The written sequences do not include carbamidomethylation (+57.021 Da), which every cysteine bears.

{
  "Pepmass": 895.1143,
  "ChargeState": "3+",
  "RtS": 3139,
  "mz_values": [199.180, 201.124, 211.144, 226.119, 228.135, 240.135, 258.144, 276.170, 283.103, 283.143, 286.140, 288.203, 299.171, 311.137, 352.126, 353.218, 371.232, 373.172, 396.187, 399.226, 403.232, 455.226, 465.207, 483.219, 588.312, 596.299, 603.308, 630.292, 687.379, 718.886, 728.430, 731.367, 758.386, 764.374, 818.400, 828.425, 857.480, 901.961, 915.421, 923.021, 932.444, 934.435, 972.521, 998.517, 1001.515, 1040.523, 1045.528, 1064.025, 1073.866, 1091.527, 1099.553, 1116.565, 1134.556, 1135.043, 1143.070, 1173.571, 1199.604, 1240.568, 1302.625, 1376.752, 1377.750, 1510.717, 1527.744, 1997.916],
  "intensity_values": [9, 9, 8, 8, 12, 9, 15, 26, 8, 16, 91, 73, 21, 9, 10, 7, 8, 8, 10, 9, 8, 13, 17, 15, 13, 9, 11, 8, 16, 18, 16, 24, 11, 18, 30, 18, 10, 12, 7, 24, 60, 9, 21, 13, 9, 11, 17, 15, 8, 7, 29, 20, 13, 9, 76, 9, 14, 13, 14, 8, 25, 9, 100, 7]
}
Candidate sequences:
1. GDLLSAN(-17.03)GGIFKPQGEAINSGAAEDIR - 70%
Annotated peaks:
y2 +IR: 288.203
y3 +D: 403.232
y5 +AE: 603.308
y7 +GA: 731.367
y8 +S: 818.400
y9 +N: 932.444
y10 +I: 1045.528
y11 +A: 1116.565
y13 +GE: 1302.625
y15 +PQ: 1527.744
y15++: 764.374
y16++ +K: 828.425
y17++ +F: 901.961
y21++: 1064.025
y22++ +A: 1099.553
y23++ +S: 1143.070
y24++ +L: 1199.604
b3 +GDL: 286.140
b4 +L: 399.226
y9-NH3: 915.421
y15-NH3: 1510.717
y23-NH3++: 1134.556
a3: 258.144
a4: 371.232
internal LS: 201.124
internal PQ: 226.119
internal IN: 228.135
internal FK: 276.170
internal AN(-17.03)GG: 283.103
internal PQG: 283.143
internal AIN: 299.171
internal PQGEA: 483.219

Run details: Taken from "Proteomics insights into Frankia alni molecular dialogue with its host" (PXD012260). Sampled organism(s): Frankia alni ACN14a. The protein sample was treated with trypsin for digestion. Spectrometer: Q Exactive.